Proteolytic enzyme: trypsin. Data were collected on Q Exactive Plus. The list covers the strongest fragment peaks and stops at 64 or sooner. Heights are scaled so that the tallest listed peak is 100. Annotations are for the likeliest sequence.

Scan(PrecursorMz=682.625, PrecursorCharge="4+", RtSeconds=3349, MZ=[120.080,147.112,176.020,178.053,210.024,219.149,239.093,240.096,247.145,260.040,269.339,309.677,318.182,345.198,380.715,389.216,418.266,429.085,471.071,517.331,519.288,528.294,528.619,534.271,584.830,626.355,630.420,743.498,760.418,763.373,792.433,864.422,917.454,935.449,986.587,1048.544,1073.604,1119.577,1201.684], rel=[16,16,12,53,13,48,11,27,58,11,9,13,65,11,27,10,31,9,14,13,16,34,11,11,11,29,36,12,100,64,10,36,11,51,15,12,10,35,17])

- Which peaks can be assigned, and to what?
  147.112 -> y1; 418.266 -> y4; 517.331 -> y5; 630.420 -> y6; 743.498 -> y7; 986.587 -> y9; 1073.604 -> y10; 1201.684 -> y12; 309.677 -> b5²⁺; 345.198 -> b6²⁺; 760.418 -> b7; 380.715 -> b7²⁺; 528.294 -> b10²⁺; 584.830 -> b11²⁺; 792.433 -> b15²⁺; 528.619 -> b15³⁺; 519.288 -> b10-H2O²⁺; 626.355 -> b12-H2O²⁺

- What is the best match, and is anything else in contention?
  RNPIHAAPPTLTEQGASDQILVTGIK (very high)

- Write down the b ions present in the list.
  b5, b6, b7, b10, b11 and b15.

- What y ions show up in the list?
  y1, y4, y5, y6, y7, y9, y10 and y12.